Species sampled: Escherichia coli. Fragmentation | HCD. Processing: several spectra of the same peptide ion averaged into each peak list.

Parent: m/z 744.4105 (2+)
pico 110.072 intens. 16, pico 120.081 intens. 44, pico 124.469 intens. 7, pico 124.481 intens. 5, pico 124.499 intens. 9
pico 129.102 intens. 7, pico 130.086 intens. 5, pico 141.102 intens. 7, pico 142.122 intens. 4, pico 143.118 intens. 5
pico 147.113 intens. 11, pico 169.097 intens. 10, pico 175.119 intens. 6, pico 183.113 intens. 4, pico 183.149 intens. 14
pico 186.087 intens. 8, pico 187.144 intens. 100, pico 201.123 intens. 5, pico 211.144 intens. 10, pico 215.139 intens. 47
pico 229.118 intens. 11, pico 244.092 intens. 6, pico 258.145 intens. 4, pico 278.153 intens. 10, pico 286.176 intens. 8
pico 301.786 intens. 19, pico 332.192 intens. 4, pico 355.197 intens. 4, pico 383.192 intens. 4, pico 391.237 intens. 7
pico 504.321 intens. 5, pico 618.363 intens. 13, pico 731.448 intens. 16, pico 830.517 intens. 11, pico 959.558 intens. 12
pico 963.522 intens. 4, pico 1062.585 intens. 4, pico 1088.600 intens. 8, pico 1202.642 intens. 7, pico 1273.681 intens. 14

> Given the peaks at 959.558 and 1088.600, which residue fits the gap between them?
Subtraction gives 129.042, which matches the residue mass of glutamate (E) (129.043).

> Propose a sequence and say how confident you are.
TLANEEVINLLMK - high, 99%

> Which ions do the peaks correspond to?
  147.11 y1 +K
  278.15 y2 +M
  391.24 y3 +L
  504.32 y4 +L
  618.36 y5 +N
  731.45 y6 +I
  830.52 y7 +V
  959.56 y8 +E
  1088.60 y9 +E
  1202.64 y10 +N
  1273.68 y11 +A
  215.14 b2 +TL
  286.18 b3 +A
  129.10 y1-H2O
  130.09 y1-NH3
  383.19 b4-NH3
  187.14 a2
  186.09 int AN
  201.12 int EV-CO
  229.12 int EV
  244.09 int NE

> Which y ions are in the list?
y1, y2, y3, y4, y5, y6, y7, y8, y9, y10 and y11.

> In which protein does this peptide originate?
Histidinol-phosphate aminotransferase (hisC, P06986), residues 226 to 238.

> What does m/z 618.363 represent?
The m/z 618.363 peak is y5, meaning the last 5 residues (NLLMK), charge 1+.